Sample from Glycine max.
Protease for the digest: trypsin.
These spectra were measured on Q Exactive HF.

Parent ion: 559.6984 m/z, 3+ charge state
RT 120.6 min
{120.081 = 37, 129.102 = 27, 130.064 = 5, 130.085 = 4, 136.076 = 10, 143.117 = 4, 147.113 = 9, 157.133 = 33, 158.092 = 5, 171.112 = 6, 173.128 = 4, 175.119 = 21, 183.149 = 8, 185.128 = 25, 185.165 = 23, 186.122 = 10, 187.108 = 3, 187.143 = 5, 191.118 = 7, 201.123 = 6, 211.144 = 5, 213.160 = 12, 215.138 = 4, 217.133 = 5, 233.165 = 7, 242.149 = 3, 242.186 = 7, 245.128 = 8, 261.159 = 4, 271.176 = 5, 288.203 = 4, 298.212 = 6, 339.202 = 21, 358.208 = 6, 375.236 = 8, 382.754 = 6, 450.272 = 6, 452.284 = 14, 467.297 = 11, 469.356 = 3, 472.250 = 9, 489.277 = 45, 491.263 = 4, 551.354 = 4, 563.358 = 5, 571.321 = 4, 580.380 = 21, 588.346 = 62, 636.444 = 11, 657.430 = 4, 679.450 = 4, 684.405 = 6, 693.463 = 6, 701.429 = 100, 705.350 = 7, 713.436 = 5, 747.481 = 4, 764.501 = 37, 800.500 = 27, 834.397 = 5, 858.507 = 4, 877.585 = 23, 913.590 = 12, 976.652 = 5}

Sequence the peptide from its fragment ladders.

Precursor record: m/z 559.6984 | charge 3+ | neutral mass 1676.073 Da.

Take water plus a proton (19.018) as the start and read the y series from the C-terminus:
y1 175.119: +156.101 = R
y2 288.203: +113.084 = L/I
y3 375.236: +87.033 = S
y4 489.277: +114.041 = N
y5 588.346: +99.069 = V
y6 701.429: +113.083 = L/I
y7 800.500: +99.071 = V
y8 913.590: +113.090 = L/I
Last y ion to MH+: 763.49 = residues left unassigned

The b ions, taken from the N-terminus, build up from a proton (1.007):
b2 185.128: +184.121 = possibly A + L/I
b3 298.212: +113.084 = L/I
b 636.444: +338.232 = residues left unassigned
b 764.501: +128.057 = Q
b 877.585: +113.084 = L/I
b 976.652: +99.067 = V

These steps get as far as [184.121]L[338.232]QLVLVNSLR, leaving the gaps open. Any L could be I.

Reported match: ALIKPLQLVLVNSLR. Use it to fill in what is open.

184.121 = AL (calculated 184.121)
338.232 = KPL (calculated 338.232)
Total: 1676.071 Da calculated, 1676.073 Da from the precursor.

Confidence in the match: firm
Explained peaks: 175.12: y1+, 288.20: y2+, 375.24: y3+, 489.28: y4+, 588.35: y5+, 701.43: y6+, 800.50: y7+, 913.59: y8+, 185.13: b2+, 298.21: b3+, 636.44: b6+, 764.50: b7+, 382.75: b7++, 877.59: b8+, 976.65: b9+, 158.09: y1-NH3+, 271.18: y2-NH3+, 358.21: y3-NH3+, 472.25: y4-NH3+, 571.32: y5-NH3+, 684.41: y6-NH3+, 747.48: b7-NH3+, 157.13: a2+, 173.13: internal SL-CO, 183.15: internal PL-CO, 185.17: internal LV-CO, 201.12: internal SL, 211.14: internal PL, 213.16: internal LV, 242.15: internal LQ, 242.19: internal IK, 339.20: internal PLQ, 452.28: internal PLQL, 467.30: internal KPLQ, 551.35: internal PLQLV